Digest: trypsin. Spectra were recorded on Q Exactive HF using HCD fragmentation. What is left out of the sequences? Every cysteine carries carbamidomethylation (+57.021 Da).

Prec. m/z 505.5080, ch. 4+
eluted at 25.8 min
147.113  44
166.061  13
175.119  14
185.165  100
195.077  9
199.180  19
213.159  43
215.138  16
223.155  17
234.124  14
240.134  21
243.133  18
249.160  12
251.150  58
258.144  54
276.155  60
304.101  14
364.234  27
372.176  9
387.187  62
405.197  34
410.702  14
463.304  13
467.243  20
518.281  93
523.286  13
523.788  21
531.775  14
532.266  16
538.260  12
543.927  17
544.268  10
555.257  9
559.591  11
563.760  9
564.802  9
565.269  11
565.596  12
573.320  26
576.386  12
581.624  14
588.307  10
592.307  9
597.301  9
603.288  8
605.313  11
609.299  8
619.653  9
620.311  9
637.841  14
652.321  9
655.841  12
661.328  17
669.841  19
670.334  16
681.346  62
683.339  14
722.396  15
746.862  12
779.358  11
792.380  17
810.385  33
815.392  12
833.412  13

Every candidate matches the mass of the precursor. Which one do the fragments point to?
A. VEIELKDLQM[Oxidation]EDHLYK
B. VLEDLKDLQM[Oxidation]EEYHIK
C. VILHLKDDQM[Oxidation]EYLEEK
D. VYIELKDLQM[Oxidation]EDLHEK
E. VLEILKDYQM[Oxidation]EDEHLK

Answer: C

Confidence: 0.99
Fragment annotation: y1 147.11, a2 185.17, b2 213.16, int LE-CO 215.14, int LH-CO 223.16, int LE 243.13, int LH 251.15, y2-H2O 258.14, y2 276.16, int ILH 364.23, int LEE 372.18, y3-H2O 387.19, y3 405.20, b4 463.30, y4 518.28, b9-NH3++ 523.29, b5 576.39, b10++ 605.31, b11-NH3++ 661.33, b11++ 669.84, y5 681.35, y6-H2O 792.38, y6 810.39